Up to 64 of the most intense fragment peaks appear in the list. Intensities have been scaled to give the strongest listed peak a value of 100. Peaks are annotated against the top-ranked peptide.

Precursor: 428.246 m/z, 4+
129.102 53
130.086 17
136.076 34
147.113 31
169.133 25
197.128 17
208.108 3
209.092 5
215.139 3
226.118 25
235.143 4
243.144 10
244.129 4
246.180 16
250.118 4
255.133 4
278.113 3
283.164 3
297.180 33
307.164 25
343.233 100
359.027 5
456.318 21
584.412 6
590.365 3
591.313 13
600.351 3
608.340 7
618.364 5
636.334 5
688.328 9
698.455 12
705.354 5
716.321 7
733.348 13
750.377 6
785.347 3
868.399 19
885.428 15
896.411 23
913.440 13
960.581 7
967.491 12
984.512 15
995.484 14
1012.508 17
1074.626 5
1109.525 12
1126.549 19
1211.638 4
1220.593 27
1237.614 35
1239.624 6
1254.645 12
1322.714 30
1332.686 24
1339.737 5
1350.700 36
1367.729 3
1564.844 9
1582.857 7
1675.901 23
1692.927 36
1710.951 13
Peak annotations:
* 343.23 = y3
* 129.10 = y1-H2O
* 1350.70 = b11-NH3
* 1237.61 = b10-NH3
* 136.08 = immonium Y
* 147.11 = y1
* 169.13 = internal PV-CO
* 226.12 = b2-H2O
* 896.41 = b7-NH3
* 456.32 = y4
* 1126.55 = b9
* 197.13 = internal PV
* 130.09 = y1-NH3
* 1012.51 = b8
* 246.18 = y2
* 984.51 = a8
* 995.48 = b8-NH3
* 733.35 = b6-NH3
* 913.44 = b7
* 698.46 = y6
* 1109.53 = b9-NH3
* 1254.65 = b10
* 243.14 = internal NK
* 1564.84 = y13-NH3
* 960.58 = y8
* 608.34 = a5
* 750.38 = b6
* 584.41 = y5
* 1074.63 = y9
* 1339.74 = a11
* 636.33 = b5
* 250.12 = internal YN-CO
* 244.13 = b2
* 278.11 = internal YN
* 1367.73 = b11
Peptide: KDKTYNYVNKLPVK [very strong, 99%]
Modified residues: none; Formula: C79H128N20O22; Calculated monoisotopic mass: 1708.9512 Da; Matched intensity: 64%; Bond coverage: 10 of 13; Precursor neutral mass: 1708.955 Da

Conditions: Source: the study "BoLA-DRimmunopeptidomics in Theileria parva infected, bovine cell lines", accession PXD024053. Sample source (organism): Bos taurus. Cell lysis, BoLA-I depletion then BoLA-DR immunoaffinity capture (ILA-21), acid elution, RP-HPLC fractionation with odd/even pooling; nanoLC-MS/MS on PepMap C18, HCD top20 on Orbitrap Fusion Lumos or Q Exactive HF-X. Keep in mind that nobody digested this sample with a protease before measuring it.